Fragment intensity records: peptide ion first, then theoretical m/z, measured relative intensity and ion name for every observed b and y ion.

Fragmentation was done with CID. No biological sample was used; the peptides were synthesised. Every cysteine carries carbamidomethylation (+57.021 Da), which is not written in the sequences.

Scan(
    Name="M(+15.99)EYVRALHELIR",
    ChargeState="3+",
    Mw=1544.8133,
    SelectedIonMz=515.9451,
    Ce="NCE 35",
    peaks=[(175.119,5,"y1"),(201.147,1,"y3²⁺"),(277.085,6,"b2"),(288.203,5,"y2"),(334.198,28,"y5²⁺"),(348.163,4,"b5²⁺"),(383.681,12,"b6²⁺"),(390.740,2,"y6²⁺"),(401.287,19,"y3"),(426.259,14,"y7²⁺"),(440.149,16,"b3"),(440.223,16,"b7²⁺"),(504.309,41,"y8²⁺"),(508.753,15,"b8²⁺"),(530.330,40,"y4"),(539.217,2,"b4"),(553.843,29,"y9²⁺"),(573.274,14,"b9²⁺"),(629.816,6,"b10²⁺"),(635.375,100,"y10²⁺"),(667.389,27,"y5"),(686.358,5,"b11²⁺"),(695.318,2,"b5"),(699.896,30,"y11²⁺"),(766.355,7,"b6"),(780.473,1,"y6"),(851.510,2,"y7"),(879.439,15,"b7"),(1016.498,1,"b8"),(1145.541,1,"b9"),(1258.625,1,"b10")]
)

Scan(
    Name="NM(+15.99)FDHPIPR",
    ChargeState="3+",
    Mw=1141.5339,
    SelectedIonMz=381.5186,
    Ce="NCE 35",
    peaks=[(175.119,2,"y1"),(241.658,46,"y4²⁺"),(262.086,28,"b2"),(272.172,17,"y2"),(310.187,15,"y5²⁺"),(331.124,9,"b5²⁺"),(367.701,34,"y6²⁺"),(385.256,1,"y3"),(409.154,2,"b3"),(436.192,2,"b7²⁺"),(441.235,100,"y7²⁺"),(482.309,17,"y4"),(514.753,20,"y8²⁺"),(524.181,2,"b4"),(619.367,1,"y5"),(661.240,9,"b5"),(758.293,1,"b6"),(871.377,1,"b7")]
)

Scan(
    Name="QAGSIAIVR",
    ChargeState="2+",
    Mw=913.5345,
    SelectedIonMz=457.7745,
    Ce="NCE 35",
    peaks=[(175.119,39,"y1"),(200.103,12,"b2"),(257.124,21,"b3"),(274.187,100,"y2"),(286.200,4,"y5²⁺"),(329.716,2,"y6²⁺"),(344.156,4,"b4"),(358.227,8,"y7²⁺"),(387.271,70,"y3"),(393.745,2,"y8²⁺"),(528.278,2,"b6"),(571.393,42,"y5"),(641.362,1,"b7"),(658.425,5,"y6"),(715.446,29,"y7"),(740.430,2,"b8"),(786.483,3,"y8")]
)

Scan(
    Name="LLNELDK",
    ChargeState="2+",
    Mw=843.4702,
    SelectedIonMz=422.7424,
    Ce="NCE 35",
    peaks=[(147.113,2,"y1"),(227.175,23,"b2"),(262.140,2,"y2"),(309.658,1,"y5²⁺"),(341.218,2,"b3"),(366.200,1,"y6²⁺"),(375.224,2,"y3"),(470.261,1,"b4"),(504.266,4,"y4"),(583.345,1,"b5"),(618.309,100,"y5"),(698.372,3,"b6"),(731.393,11,"y6")]
)

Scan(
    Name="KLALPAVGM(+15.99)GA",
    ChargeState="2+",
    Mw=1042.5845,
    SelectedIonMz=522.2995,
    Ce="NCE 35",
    peaks=[(242.186,4,"b2"),(262.184,2,"b5²⁺"),(294.112,2,"y3"),(313.223,14,"b3"),(351.133,33,"y4"),(375.747,1,"b8²⁺"),(426.307,100,"b4"),(449.265,17,"b9²⁺"),(450.202,17,"y5"),(477.776,68,"b10²⁺"),(594.397,10,"b6"),(618.292,97,"y7"),(693.466,53,"b7"),(731.376,22,"y8"),(750.487,4,"b8"),(802.413,5,"y9"),(897.523,8,"b9"),(915.497,1,"y10"),(954.544,1,"b10")]
)

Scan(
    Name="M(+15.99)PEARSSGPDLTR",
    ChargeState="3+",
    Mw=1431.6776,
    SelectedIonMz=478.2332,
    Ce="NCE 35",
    peaks=[(138.587,1,"y2²⁺"),(175.119,4,"y1"),(195.129,1,"y3²⁺"),(245.095,6,"b2"),(276.167,8,"y2"),(301.142,40,"b5²⁺"),(301.169,40,"y5²⁺"),(329.680,11,"y6²⁺"),(344.658,2,"b6²⁺"),(373.196,4,"y7²⁺"),(374.138,4,"b3"),(388.174,4,"b7²⁺"),(389.251,23,"y3"),(416.685,5,"b8²⁺"),(416.712,5,"y8²⁺"),(445.175,9,"b4"),(465.211,2,"b9²⁺"),(494.762,9,"y9²⁺"),(504.278,16,"y4"),(522.724,6,"b10²⁺"),(530.281,43,"y10²⁺"),(579.266,3,"b11²⁺"),(594.802,71,"y11²⁺"),(601.276,20,"b5"),(601.330,20,"y5"),(629.790,2,"b12²⁺"),(643.328,100,"y12²⁺"),(658.352,7,"y6"),(688.308,2,"b6"),(745.384,4,"y7"),(775.340,1,"b7"),(832.362,3,"b8"),(832.416,3,"y8"),(988.517,1,"y9"),(1044.442,1,"b10"),(1157.526,1,"b11")]
)

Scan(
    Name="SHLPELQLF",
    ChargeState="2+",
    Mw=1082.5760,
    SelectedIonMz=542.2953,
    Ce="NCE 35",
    peaks=[(166.086,7,"y1"),(225.098,1,"b2"),(279.170,18,"y2"),(338.182,3,"b3"),(339.184,1,"b6²⁺"),(403.214,7,"b7²⁺"),(407.229,5,"y3"),(435.235,1,"b4"),(459.756,100,"b8²⁺"),(520.313,7,"y4"),(564.278,3,"b5"),(649.356,1,"y5"),(677.362,7,"b6"),(746.408,2,"y6"),(805.420,35,"b7"),(859.492,1,"y7"),(918.504,26,"b8")]
)